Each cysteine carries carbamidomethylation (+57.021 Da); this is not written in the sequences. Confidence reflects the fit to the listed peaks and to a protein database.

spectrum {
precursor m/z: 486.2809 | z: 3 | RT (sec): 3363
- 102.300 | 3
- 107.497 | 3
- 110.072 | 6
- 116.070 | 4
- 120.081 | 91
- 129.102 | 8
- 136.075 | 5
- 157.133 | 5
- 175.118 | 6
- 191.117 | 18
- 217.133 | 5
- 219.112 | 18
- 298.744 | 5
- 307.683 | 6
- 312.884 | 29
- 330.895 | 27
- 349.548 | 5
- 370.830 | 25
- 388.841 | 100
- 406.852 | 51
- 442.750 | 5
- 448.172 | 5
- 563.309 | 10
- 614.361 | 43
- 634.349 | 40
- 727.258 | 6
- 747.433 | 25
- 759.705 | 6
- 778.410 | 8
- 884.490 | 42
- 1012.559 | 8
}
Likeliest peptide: FAILQHLASTSIR, probability 99%
Modified residues: none | Elemental formula: C66H109N19O18 | Monoisotopic mass: 1455.8198 Da | Precursor mass error: +0.7 ppm | Observed mass: 1455.821 Da
Peak annotations: imm H (110.072), imm F (120.081), y1 (175.118), a2 (191.117), b2 (219.112), y8^2+ (442.750), y5 (563.309), y6 (634.349), y7 (747.433), y8 (884.490), y9 (1012.559)

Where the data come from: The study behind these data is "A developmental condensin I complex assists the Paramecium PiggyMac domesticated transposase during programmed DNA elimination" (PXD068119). The sample was prepared from Paramecium tetraurelia. The enzyme used for digestion was trypsin. Measurements were performed with timsTOF Pro 2 as the instrument.